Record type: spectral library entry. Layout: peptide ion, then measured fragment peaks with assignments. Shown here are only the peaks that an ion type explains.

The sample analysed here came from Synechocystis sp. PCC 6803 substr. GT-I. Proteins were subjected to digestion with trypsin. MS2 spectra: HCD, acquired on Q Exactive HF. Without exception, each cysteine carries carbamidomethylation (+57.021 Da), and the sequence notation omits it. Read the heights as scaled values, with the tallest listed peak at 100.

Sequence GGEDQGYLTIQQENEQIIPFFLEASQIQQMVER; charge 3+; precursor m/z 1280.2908
{304.161, 13} = y2
{392.197, 17} = internal PFF
{403.230, 11} = y3
{505.279, 7} = internal IPFF
{534.269, 12} = y4
{634.323, 15} = internal PFFLE
{662.330, 16} = y5
{705.362, 8} = internal PFFLEA
{707.262, 9} = b7
{790.388, 32} = y6
{820.345, 11} = b8
{903.467, 24} = y7
{911.963, 17} = y15++
{1016.466, 13} = b10-H2O
{1031.533, 17} = y8
{1101.533, 6} = y9-NH3
{1118.562, 38} = y9
{1189.599, 31} = y10
{1318.643, 29} = y11
{1431.726, 22} = y12
{1578.792, 17} = y13
{1822.917, 100} = y15
{1903.871, 7} = b17
{1936.015, 11} = y16
{2016.948, 10} = b18
Estimated confidence: almost certain, 99%

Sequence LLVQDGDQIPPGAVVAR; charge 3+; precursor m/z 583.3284
{175.119, 12} = y1
{183.149, 9} = internal IP-CO
{199.181, 7} = a2
{211.144, 4} = internal IP
{226.118, 4} = internal PGA
{227.176, 10} = b2
{228.134, 4} = internal VQ
{242.150, 5} = internal QI
{335.206, 29} = y7++
{383.732, 100} = y8++
{416.141, 7} = internal QDGD
{569.330, 3} = b5
{572.352, 13} = y6
{669.404, 50} = y7
{741.379, 8} = b7
{766.457, 71} = y8
{869.434, 14} = b8
{982.522, 4} = b9
Estimated confidence: almost certain, 99%

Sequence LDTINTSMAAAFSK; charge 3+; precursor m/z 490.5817
{104.053, 65} = imm(M)
{115.087, 11} = internal AA-CO
{120.081, 25} = imm(F)
{129.102, 14} = y1-H2O
{143.082, 24} = internal AA
{147.113, 20} = y1
{175.090, 11} = internal MA-CO
{187.144, 32} = internal TI-CO
{191.085, 7} = internal SM-CO
{198.087, 8} = internal NT-H2O
{201.124, 23} = a2
{203.085, 7} = internal MA
{214.119, 15} = internal AAA
{215.139, 11} = internal TI
{216.098, 12} = internal NT
{216.134, 10} = y2-H2O
{217.082, 8} = internal DT
{219.080, 4} = internal SM
{228.134, 10} = internal IN
{229.119, 27} = b2
{234.145, 54} = y2
{274.122, 12} = internal MAA
{311.171, 6} = internal TIN-H2O
{312.155, 26} = b3-H2O
{329.182, 10} = internal TIN
{330.166, 25} = b3
{345.159, 9} = internal MAAA
{364.185, 7} = y3-NH3
{381.213, 35} = y3
{415.255, 6} = a4
{425.239, 12} = b4-H2O
{443.251, 7} = b4
{444.208, 4} = internal DTIN
{452.250, 42} = y4
{523.288, 60} = y5
{539.285, 4} = b5-H2O
{557.293, 10} = b5
{594.325, 100} = y6
{640.329, 16} = b6-H2O
{725.365, 67} = y7
{727.362, 14} = b7-H2O
{745.370, 4} = b7
{812.398, 15} = y8
{913.445, 7} = y9
{1009.473, 6} = y10-H2O
{1027.487, 9} = y10
Estimated confidence: almost certain, 99%

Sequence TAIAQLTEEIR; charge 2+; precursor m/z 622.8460
{86.097, 100} = imm(L/I)
{101.071, 11} = imm(Q)
{145.097, 32} = a2
{157.134, 11} = internal AI-CO
{173.092, 64} = b2
{175.119, 17} = y1
{185.129, 12} = internal AI
{200.103, 10} = internal AQ
{242.149, 2} = internal QL
{268.166, 5} = b3-H2O
{286.176, 38} = b3
{288.203, 15} = y2
{313.187, 10} = internal IAQ
{339.203, 6} = b4-H2O
{357.214, 11} = b4
{417.246, 7} = y3
{435.738, 9} = y7-H2O++
{467.262, 3} = b5-H2O
{485.273, 4} = b5
{546.289, 11} = y4
{598.356, 2} = b6
{647.336, 45} = y5
{742.411, 2} = y6-H2O
{760.421, 52} = y6
{870.468, 5} = y7-H2O
{871.455, 10} = y7-NH3
{888.479, 48} = y7
{941.508, 2} = y8-H2O
{942.493, 5} = y8-NH3
{959.516, 89} = y8
{1072.609, 17} = y9
Estimated confidence: almost certain, 99%

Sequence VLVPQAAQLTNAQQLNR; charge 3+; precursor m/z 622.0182
{175.119, 13} = y1
{185.165, 51} = a2
{197.129, 4} = internal VP
{198.124, 6} = internal PQ-CO
{200.103, 7} = internal QA
{213.160, 100} = b2
{216.099, 5} = internal TN
{226.119, 27} = internal PQ
{271.140, 5} = internal QAA
{289.163, 15} = y2
{297.156, 22} = internal PQA
{312.228, 13} = b3
{368.193, 14} = internal PQAA
{385.220, 5} = y3-NH3
{396.224, 4} = internal VPQA
{402.246, 17} = y3
{496.252, 17} = internal PQAAQ
{513.275, 5} = y4-NH3
{530.305, 26} = y4
{608.377, 7} = b6
{609.335, 11} = internal PQAAQL
{641.337, 6} = y5-NH3
{658.364, 29} = y5
{679.414, 4} = b7
{729.400, 27} = y6
{767.908, 4} = y14-H2O++
{768.401, 11} = y14-NH3++
{776.914, 15} = y14++
{807.475, 11} = b8
{826.418, 9} = y7-NH3
{843.443, 44} = y7
{927.466, 8} = y8-NH3
{944.491, 33} = y8
{1040.552, 5} = y9-NH3
{1057.575, 15} = y9
{1185.635, 9} = y10
{1256.670, 7} = y11
{1310.686, 4} = y12-NH3
{1327.712, 12} = y12
Estimated confidence: almost certain, 99%